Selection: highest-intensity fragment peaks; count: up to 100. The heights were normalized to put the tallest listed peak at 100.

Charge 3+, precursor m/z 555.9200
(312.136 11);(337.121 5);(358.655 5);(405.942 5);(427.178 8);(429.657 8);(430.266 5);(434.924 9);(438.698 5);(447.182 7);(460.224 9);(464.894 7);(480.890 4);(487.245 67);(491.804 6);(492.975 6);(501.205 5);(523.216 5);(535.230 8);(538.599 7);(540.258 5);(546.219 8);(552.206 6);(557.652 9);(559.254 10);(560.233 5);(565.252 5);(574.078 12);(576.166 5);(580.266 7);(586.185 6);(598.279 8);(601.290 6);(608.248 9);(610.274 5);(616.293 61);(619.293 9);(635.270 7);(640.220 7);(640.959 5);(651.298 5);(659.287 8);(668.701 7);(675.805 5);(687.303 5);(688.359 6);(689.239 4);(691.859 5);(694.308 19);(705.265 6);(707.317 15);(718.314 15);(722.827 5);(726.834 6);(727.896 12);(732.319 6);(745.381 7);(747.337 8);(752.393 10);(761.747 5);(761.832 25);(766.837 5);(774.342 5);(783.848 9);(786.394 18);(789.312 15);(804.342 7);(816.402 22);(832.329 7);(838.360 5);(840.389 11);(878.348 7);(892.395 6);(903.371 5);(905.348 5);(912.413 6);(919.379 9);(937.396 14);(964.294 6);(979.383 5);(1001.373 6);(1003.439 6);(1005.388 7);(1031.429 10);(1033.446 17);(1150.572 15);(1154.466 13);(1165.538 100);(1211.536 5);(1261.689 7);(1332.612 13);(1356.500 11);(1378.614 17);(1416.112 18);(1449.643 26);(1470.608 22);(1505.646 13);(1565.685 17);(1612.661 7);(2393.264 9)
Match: VDTNAPDLSLEGPEGK with an aluminium ion in place of three protons (+23.958 Da); the site is not settled (0.90)
Observed mass: 1664.738 Da
Peak annotations: 487.245 is y5, 580.266 is b6-H2O, 598.279 is b6, 610.274 is y12-NH3^2, 616.293 is y6, 675.805 is y13^2, 783.848 is y15^2, 816.402 is y8, 832.329 is b8-H2O, 919.379 is b9-H2O, 937.396 is b9, 1033.446 is b10-NH3, 1165.538 is y11, 1332.612 is y13-H2O

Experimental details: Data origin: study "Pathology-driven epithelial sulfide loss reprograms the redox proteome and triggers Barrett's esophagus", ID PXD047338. Origin (species): Homo sapiens. enzyme=trypsin. MS/MS acquired on timsTOF Pro 2.